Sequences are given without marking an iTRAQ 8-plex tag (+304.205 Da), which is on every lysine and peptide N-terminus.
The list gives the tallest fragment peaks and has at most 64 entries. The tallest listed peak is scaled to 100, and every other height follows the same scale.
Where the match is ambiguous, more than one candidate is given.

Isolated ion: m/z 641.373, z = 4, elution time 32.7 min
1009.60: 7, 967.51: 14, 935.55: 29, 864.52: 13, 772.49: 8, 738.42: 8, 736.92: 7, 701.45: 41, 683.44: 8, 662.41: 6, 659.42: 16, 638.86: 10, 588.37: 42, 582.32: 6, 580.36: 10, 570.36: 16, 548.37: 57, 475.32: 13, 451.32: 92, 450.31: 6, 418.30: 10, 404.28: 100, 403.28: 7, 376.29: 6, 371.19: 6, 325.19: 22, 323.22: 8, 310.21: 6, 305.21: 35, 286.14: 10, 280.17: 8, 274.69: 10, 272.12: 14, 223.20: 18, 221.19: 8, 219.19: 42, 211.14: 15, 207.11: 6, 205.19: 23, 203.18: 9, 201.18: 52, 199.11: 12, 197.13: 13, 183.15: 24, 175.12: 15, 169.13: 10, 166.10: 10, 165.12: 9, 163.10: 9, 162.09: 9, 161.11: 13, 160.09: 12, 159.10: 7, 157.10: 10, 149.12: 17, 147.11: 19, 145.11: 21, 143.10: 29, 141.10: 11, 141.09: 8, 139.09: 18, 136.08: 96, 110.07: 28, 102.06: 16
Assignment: VPSIYAIGDVVAGPM[+15.9949]LAHK
Posterior probability: 0.90
Modifications: oxidation on M15 | Formula: C103[13C]14H192N28[15N]2O31S | Calculated monoisotopic mass: 2561.4501 Da | Cleavages seen: 8 of 18 | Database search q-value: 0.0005 | Observed mass: 2561.463 Da
Peak annotations: 110.07 = imm. H; 136.08 = imm. Y; 272.12 = int. GDV; 286.14 = int. IGD; 305.21 = tag ion; 325.19 = int. VAGP; 371.19 = int. GDVV; 376.29 = a1; 404.28 = b1; 451.32 = y1; 570.36 = b3-18; 588.37 = b3; 659.42 = y3; 683.44 = b4-18; 701.45 = b4; 772.49 = y4; 864.52 = b5; 935.55 = b6

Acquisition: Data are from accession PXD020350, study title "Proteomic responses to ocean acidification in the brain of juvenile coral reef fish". The sample derives from Acanthochromis polyacanthus. Conditions of this sample: material: whole brain; time: juvenile, 5 weeks old; extract: protein, tryptic peptides, SCX fractionated; mixed channels: control and elevated CO2 (short-term, long-term, inter-generational) for sensitive and tolerant parental phenotypes. Digested with trypsin. These spectra were measured on Q Exactive HF.